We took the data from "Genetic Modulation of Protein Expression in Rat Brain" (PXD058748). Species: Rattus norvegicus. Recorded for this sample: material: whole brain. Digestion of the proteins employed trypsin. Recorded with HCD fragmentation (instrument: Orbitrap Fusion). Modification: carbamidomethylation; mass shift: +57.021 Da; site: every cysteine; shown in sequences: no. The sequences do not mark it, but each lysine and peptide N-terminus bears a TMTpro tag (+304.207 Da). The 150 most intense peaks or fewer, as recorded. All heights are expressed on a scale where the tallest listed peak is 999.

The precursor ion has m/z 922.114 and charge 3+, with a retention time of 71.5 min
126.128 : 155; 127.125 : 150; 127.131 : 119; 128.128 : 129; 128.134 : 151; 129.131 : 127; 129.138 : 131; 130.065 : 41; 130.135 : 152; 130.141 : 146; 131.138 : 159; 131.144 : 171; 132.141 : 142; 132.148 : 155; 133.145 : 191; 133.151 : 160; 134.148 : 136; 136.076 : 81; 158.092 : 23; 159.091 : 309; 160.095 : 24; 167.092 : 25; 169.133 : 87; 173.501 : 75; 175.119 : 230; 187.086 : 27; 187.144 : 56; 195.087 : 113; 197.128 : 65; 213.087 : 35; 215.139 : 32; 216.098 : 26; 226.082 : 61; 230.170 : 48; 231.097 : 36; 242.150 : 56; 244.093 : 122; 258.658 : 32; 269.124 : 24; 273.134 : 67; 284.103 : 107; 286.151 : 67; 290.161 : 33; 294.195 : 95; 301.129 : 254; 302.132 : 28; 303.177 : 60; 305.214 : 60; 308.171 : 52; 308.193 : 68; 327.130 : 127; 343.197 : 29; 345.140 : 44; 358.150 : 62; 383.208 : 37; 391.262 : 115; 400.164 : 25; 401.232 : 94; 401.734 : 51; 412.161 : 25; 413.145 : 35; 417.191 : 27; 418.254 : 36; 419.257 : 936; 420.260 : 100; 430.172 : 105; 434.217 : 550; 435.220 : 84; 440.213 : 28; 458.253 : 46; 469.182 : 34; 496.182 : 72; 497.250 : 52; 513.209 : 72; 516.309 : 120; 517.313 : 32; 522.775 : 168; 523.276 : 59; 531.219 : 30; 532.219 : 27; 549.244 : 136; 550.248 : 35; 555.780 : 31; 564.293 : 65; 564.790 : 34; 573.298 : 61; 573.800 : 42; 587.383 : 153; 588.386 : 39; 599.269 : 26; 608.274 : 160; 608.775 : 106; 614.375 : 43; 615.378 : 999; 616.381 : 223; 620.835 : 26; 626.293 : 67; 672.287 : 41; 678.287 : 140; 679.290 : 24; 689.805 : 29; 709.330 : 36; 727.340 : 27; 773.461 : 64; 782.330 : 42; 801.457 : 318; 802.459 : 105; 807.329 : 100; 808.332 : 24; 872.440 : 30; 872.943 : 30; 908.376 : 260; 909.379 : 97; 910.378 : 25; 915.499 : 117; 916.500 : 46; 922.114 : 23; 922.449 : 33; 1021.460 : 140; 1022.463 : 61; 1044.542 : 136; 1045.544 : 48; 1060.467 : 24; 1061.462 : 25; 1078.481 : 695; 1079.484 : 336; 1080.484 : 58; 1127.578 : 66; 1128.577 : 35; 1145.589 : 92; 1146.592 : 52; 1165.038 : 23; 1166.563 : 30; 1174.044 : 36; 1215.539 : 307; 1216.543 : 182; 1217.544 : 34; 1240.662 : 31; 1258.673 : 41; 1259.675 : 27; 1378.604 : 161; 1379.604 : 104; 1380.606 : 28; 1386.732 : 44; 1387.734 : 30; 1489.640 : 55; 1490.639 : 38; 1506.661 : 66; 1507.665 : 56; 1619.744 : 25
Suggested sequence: NPVWNETLQYHGITEEDMQR
Confidence: 99%
Modified residues: only the fixed ones; Chemical formula: C114[13C]7H183N31[15N]2O39S; Calculated mass: 2763.3247 Da; Backbone bonds with an ion: 19 of 19; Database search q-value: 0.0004; Neutral mass: 2763.320 Da; Stretches of unproven order: none
Labelled peaks: 615.378 b3, 419.257 b1, 1078.481 y9, 434.217 y3, 1079.484 y9 iso1, 801.457 b4, 159.091 immonium W, 1215.539 y10, 908.376 y7, 301.129 internal WN, 175.119 y1, 616.381 b3 iso1, 133.145 reporter, 1216.543 y10 iso1, 131.144 reporter, 1378.604 y11, 608.274 y10(2+), 133.151 reporter, 131.138 reporter, 126.128 reporter, 132.148 reporter, 587.383 a3, 130.135 reporter, 128.134 reporter, 127.125 reporter, 130.141 reporter, 132.141 reporter, 1021.460 y8, 678.287 y5, 134.148 reporter, 549.244 y4, 1044.542 b6, 129.138 reporter, 128.128 reporter, 129.131 reporter, 327.130 internal NET-H2O, 244.093 internal NE, 516.309 b2, 127.131 reporter, 915.499 b5, 391.262 a1, 195.087 internal HG, 608.775 y10(2+) iso1, 802.459 b4 iso1, 430.172 internal WNE, 1379.604 y11 iso1, 420.260 b1 iso1, 807.329 y6, 909.379 y7 iso1, 1145.589 b7, 169.133 internal PV-CO, 435.220 y3 iso1, 136.076 immonium Y, 273.134 internal WN-CO, 626.293 internal PVWNE, 286.151 y2-NH3, 1127.578 b7-H2O, 1506.661 y12, 197.128 internal PV, 773.461 a4, 358.150 internal YHG, 1022.463 y8 iso1, 226.082 internal NE-H2O, 303.177 y2, 305.214 cleaved tag, 1080.484 y9 iso2, 242.150 internal LQ, 187.144 internal TL-CO, 1507.665 y12 iso1, 1489.640 y12-NH3, 308.171 internal HGI, 497.250 internal PVWN, 1146.592 b7 iso1, 1045.544 b6 iso1, 916.500 b5 iso1, 345.140 internal NET, 1386.732 b9, 1258.673 b8, 588.386 a3 iso1, 1490.639 y12-NH3 iso1, 383.208 internal PVW, 231.097 internal ET, 550.248 y4 iso1, 1128.577 b7-H2O iso1, 213.087 internal ET-H2O, 1217.544 y10 iso2, 922.449 parent(3+) iso1, 517.313 b2 iso1, 215.139 internal TL, 1240.662 b8-H2O, 872.943 b12(2+) iso1, 872.440 b12(2+), 531.219 internal WNET, 1387.734 b9 iso1, 689.805 y11(2+), 343.197 internal TLQ, 302.132 internal WN iso1, 1380.606 y11 iso2, 1259.675 b8 iso1, 727.340 internal PVWNET, 417.191 y3-NH3, 599.269 y10-H2O(2+), 216.098 internal NE-CO, 1061.462 y9-NH3, 412.161 internal WNE-H2O, 910.378 y7 iso2, 167.092 internal HG-CO, 1619.744 y13, 808.332 y6 iso1, 160.095 immonium W iso1, 679.290 y5 iso1, 1060.467 y9-H2O, 922.114 parent(3+), 158.092 y1-NH3, 1165.038 y19-NH3(2+)